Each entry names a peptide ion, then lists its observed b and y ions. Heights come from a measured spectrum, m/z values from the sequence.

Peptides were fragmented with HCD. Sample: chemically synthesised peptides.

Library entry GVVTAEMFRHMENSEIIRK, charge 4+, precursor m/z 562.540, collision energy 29
(157.097,24) b(2)
(256.166,6) b(3)
(416.298,4) y(3)
(520.609,2) y(12)(3+)
(529.382,6) y(4)
(560.295,2) y(9)(2+)
(564.289,5) y(13)(3+)
(607.303,10) y(14)(3+)
(630.982,38) y(15)(3+)
(658.425,2) y(5)
(664.664,100) y(16)(3+)
(697.687,93) y(17)(3+)
(706.875,4) y(11)(2+)
(745.457,4) y(6)
(780.409,8) y(12)(2+)
(845.929,13) y(13)(2+)
(859.500,5) y(7)
(910.451,14) y(14)(2+)
(945.969,27) y(15)(2+)
(988.542,2) y(8)
(996.493,8) y(16)(2+)

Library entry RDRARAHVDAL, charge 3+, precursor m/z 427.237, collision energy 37
(132.102,86) y(1)
(203.139,29) y(2)
(214.622,19) b(3)(2+)
(272.135,48) b(2)
(328.191,19) b(5)(2+)
(363.710,24) b(6)(2+)
(432.239,100) b(7)(2+)
(481.773,29) b(8)(2+)
(499.274,5) b(4)
(539.287,57) b(9)(2+)
(554.293,10) y(5)
(574.805,10) b(10)(2+)

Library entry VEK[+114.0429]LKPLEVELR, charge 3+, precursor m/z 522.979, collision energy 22
(175.119,2) y(1)
(229.118,28) b(2)
(258.661,3) y(4)(2+)
(288.203,14) y(2)
(356.721,20) b(5)(2+)
(405.248,6) b(6)(2+)
(417.246,9) y(3)
(428.250,73) y(7)(2+)
(461.790,12) b(7)(2+)
(471.256,18) b(3)
(492.298,14) y(8)(2+)
(516.314,22) y(4)
(526.311,19) b(8)(2+)
(548.840,30) y(9)(2+)
(575.845,6) b(9)(2+)
(584.340,26) b(4)
(640.366,13) b(10)(2+)
(645.357,21) y(5)
(669.909,100) y(10)(2+)
(712.435,20) b(5)
(734.430,49) y(11)(2+)
(758.441,7) y(6)
(855.493,31) y(7)
(922.572,2) b(7)
(1051.615,3) b(8)

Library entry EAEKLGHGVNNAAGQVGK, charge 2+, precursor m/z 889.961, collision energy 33
(147.113,11) y(1)
(201.087,11) b(2)
(204.134,70) y(2)
(303.203,72) y(3)
(330.130,22) b(3)
(431.261,15) y(4)
(458.225,19) b(4)
(488.283,57) y(5)
(559.320,41) y(6)
(571.309,54) b(5)
(575.286,11) b(11)(2+)
(576.299,6) y(12)(2+)
(610.805,17) b(12)(2+)
(628.330,31) b(6)
(630.357,19) y(7)
(646.323,20) b(13)(2+)
(661.352,7) y(14)(2+)
(674.834,26) b(14)(2+)
(725.400,52) y(15)(2+)
(738.863,54) b(15)(2+)
(744.400,19) y(8)
(765.389,56) b(7)
(788.397,28) b(16)(2+)
(789.921,13) y(16)(2+)
(816.908,15) b(17)(2+)
(822.410,11) b(8)
(825.440,17) y(17)(2+)
(858.443,37) y(9)
(921.479,33) b(9)
(957.511,15) y(10)
(1014.533,89) y(11)
(1035.522,7) b(10)
(1151.592,50) y(12)
(1208.613,100) y(13)
(1220.602,19) b(12)
(1291.639,28) b(13)
(1321.697,35) y(14)
(1348.660,17) b(14)
(1476.719,24) b(15)
(1575.787,6) b(16)

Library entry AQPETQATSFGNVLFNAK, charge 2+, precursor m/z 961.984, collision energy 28
(147.113,2) y(1)
(200.103,10) b(2)
(218.150,3) y(2)
(332.193,7) y(3)
(479.261,8) y(4)
(527.246,8) b(5)
(592.345,7) y(5)
(655.305,3) b(6)
(726.342,3) b(7)
(749.388,3) y(14)(2+)
(805.457,2) y(7)
(827.389,3) b(8)
(862.436,100) y(16)(2+)
(1009.547,9) y(9)
(1096.579,14) y(10)
(1197.626,16) y(11)
(1268.663,15) y(12)
(1396.722,6) y(13)
(1497.770,6) y(14)
(1723.865,4) y(16)